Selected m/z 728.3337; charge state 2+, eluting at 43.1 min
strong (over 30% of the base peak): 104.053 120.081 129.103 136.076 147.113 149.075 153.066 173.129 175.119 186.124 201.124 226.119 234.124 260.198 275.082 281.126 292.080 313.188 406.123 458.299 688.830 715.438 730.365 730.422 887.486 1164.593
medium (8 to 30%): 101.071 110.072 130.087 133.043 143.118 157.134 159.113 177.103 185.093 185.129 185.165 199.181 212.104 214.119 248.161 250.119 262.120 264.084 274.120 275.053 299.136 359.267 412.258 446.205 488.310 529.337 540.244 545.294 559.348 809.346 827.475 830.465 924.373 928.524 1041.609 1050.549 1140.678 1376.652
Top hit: MC[Carbamidomethyl]NYGDGVAEVLK
Confidence: 99%
Not ruled out: none
Molecular formula: C61H98N16O21S2; Matched intensity: 35%; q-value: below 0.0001; Precursor neutral mass: 1454.653 Da; Residues whose order the peaks leave open: M1-C2, G7-V8
Peak labels: {"104.053": "imm(M)", "129.103": "y1-18", "130.087": "y1-17", "133.043": "imm(C(cam))", "136.076": "imm(Y)", "147.113": "y1", "260.198": "y2", "264.084": "a2", "292.080": "b2", "359.267": "y3", "406.123": "b3", "488.310": "y4", "559.348": "y5", "715.438": "y7", "830.465": "y8", "887.486": "y9", "1050.549": "y10", "1164.593": "y11"}

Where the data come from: The sample: organism: mouse cecal microbiota; treatment: 100% U-13C glucose labelling; medium: deoxygenated M9 medium with 0.3 g/L sodium thioglycolate; setting: anaerobic incubation. Protease for the digest: trypsin. How were the spectra acquired? On Orbitrap Fusion Lumos, using HCD.